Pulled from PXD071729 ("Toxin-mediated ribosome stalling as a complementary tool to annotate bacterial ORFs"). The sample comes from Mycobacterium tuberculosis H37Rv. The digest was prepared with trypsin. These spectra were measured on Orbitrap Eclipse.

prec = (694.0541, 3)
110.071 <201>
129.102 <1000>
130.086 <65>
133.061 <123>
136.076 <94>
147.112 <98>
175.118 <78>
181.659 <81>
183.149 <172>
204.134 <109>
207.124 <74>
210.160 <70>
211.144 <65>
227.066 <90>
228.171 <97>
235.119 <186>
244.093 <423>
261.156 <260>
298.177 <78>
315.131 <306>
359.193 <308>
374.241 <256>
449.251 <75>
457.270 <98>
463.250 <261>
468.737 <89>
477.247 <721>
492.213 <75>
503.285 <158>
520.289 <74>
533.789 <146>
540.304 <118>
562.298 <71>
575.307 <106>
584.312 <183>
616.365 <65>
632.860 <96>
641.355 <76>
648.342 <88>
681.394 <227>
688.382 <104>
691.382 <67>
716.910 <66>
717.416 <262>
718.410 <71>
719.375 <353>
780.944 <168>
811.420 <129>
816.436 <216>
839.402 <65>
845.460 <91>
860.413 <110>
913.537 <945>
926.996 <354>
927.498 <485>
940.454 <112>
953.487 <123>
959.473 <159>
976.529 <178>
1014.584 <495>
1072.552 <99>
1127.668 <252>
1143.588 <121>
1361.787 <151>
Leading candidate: KVYEGAAPHLTPVTLELGGK (99%)
Modifications: none
Formula: C95H154N24O28
Calculated mass: 2079.1364 Da
Mass error: +1.9 ppm
Matched intensity: 73%
Source protein: Aldehyde dehydrogenase (Rv0147, P96824)
Taxon: Mycobacterium tuberculosis
Observed mass: 2079.140 Da
Fragment annotation: 129.102 [y1-H2O], 913.537 [y9], 477.247 [b9++], 1014.584 [y10], 927.498 [y18++ 13C], 926.996 [y18++], 719.375 [b7], 717.416 [y7], 261.156 [y3], 374.241 [y4], 1127.668 [y11], 681.394 [y13++], 110.071 [immonium H], 235.119 [PH internal], 584.312 [b11++], 976.529 [y19++], 780.944 [y16++], 503.285 [y5], 1361.787 [y13], 533.789 [b10++], 953.487 [b9], 540.304 [PVTLE internal], 204.134 [y2], 575.307 [b11-H2O++], 688.382 [p-NH3+++], 147.112 [y1], 457.270 [y9++], 228.171 [b2], 136.076 [immonium Y], 845.460 [y17++], 468.737 [b9-NH3++], 648.342 [b6], 298.177 [TPV internal], 449.251 [PHLT internal], 207.124 [PH-CO internal], 210.160 [b2-H2O], 691.382 [a7], 716.910 [y14++], 616.365 [y6], 211.144 [b2-NH3], 130.086 [y1-NH3]